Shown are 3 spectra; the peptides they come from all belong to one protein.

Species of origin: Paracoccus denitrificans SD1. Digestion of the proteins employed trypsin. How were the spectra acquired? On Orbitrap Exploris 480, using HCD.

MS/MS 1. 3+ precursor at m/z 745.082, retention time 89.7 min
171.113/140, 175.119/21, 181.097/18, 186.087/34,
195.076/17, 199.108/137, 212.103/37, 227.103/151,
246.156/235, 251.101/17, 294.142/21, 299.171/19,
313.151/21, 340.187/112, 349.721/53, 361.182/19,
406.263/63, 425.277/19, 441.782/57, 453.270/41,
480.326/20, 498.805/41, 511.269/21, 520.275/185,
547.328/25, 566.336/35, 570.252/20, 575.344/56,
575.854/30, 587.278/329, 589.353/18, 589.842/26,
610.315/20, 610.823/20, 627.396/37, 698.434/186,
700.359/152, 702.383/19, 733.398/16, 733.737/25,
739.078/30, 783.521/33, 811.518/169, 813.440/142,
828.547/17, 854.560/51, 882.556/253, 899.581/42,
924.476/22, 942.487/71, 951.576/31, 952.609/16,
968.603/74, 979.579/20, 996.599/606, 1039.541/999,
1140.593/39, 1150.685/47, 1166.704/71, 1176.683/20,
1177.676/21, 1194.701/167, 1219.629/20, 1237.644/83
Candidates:
#1 RPIIFALANPTPEILPEDAR, 0.99
Annotation: y9 (1039.54); b9 (996.60); y5 (587.28); b8 (882.56); y2 (246.16); b6 (698.43); y9(2+) (520.28); b7 (811.52); b11 (1194.70); y6 (700.36); int(PE) (227.10); y7 (813.44); int(PT-CO) (171.11); int(PT) (199.11); int(PEI) (340.19); y11 (1237.64); a9 (968.60); a11 (1166.70); y8 (942.49); b7(2+) (406.26); b8(2+) (441.78); b6(2+) (349.72); a8 (854.56); int(PEIL) (453.27); b9(2+) (498.81); y10 (1140.59); b5 (627.40); int(NP) (212.10); int(AN) (186.09); a7 (783.52); precursor-H2O(3+) (739.08); b10(2+) (547.33); y8-H2O (924.48); int(NPT) (313.15); b11-NH3 (1177.68); y9-H2O(2+) (511.27); y5(2+) (294.14); y1 (175.12); b4 (480.33); y11-H2O (1219.63); y11-H2O(2+) (610.32); b9-NH3 (979.58); y5-NH3 (570.25); b11-H2O (1176.68); y3 (361.18); int(LAN) (299.17); b13-NH3(2+) (702.38); y3(2+) (181.10)

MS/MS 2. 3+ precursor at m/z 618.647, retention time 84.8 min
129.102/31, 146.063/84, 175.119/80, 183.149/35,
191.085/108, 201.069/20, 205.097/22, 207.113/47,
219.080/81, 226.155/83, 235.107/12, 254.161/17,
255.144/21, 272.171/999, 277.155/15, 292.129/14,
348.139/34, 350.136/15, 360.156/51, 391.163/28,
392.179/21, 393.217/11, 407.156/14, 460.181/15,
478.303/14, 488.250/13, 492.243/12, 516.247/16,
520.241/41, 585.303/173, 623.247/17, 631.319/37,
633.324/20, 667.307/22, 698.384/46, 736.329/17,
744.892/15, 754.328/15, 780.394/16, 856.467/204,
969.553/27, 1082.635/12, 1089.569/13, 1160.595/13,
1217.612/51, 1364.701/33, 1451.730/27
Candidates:
#1 MSFGADYLIPKPFDPR, 0.99
Annotation: y2 (272.17); y7 (856.47); int(PKPFD) (585.30); a2 (191.09); int(PK) (226.16); b2 (219.08); y1 (175.12); int(PFD) (360.16); int(SF-CO) (207.11); y5 (631.32); b3-H2O (348.14); int(FGAD) (391.16); y8 (969.55); int(FG) (205.10); y2-NH3 (255.14); int(DYL) (392.18); b2-H2O (201.07); y2-H2O (254.16); int(YL) (277.16); y13(2+) (744.89); int(ADY) (350.14); int(SFG) (292.13); int(GADY) (407.16); int(KPFD) (488.25); int(SF) (235.11); y9 (1082.64)

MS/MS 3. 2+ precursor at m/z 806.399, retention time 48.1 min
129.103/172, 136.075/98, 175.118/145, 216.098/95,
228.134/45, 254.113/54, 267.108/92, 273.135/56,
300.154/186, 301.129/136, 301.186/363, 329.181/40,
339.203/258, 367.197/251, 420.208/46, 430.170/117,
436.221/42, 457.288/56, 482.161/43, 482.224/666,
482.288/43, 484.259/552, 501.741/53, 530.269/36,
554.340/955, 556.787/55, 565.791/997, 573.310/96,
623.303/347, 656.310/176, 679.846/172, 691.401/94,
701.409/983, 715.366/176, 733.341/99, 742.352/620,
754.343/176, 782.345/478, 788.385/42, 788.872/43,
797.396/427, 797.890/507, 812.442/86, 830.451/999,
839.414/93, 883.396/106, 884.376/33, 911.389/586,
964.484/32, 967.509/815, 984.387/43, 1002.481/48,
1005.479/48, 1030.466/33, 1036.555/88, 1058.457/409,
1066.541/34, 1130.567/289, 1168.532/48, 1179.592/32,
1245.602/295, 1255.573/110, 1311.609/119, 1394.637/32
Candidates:
#1 (-17.03)-QAALDYHEFPRPGK, 0.99
Annotation: y7 (830.45); y9(2+) (565.79); y6 (701.41); y5 (554.34); y8 (967.51); b5 (482.22); b8 (911.39); y8(2+) (484.26); precursor-NH3(2+) (797.89); b7 (782.35); precursor-H2O(2+) (797.40); b9 (1058.46); y3 (301.19); y10(2+) (623.30); y10 (1245.60); y9 (1130.57); a4 (339.20); b4 (367.20); int(ALD) (300.15); b11(2+) (656.31); y12(2+) (715.37); y11(2+) (679.85); y1-H2O (129.10); int(YH) (301.13); b11 (1311.61); int(YHE) (430.17); a8 (883.40); b13(2+) (733.34); imm. Y (136.08); int(HE) (267.11); y7-H2O (812.44); y4 (457.29); int(YH-CO) (273.14); y9-H2O(2+) (556.79); b3 (254.11); int(EFPR) (530.27); a9 (1030.47)

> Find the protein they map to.
Malate dehydrogenase (Oxaloacetate-decarboxylating) (NADP(+))., Phosphate acetyltransferase (Pden_2224, A1B472).

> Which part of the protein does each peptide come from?
QAALDYHEFPRPGK (11-24), RPIIFALANPTPEILPEDAR (283-302), MSFGADYLIPKPFDPR (375-390).

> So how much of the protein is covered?
Coverage: 50 of 759 residues, 7%.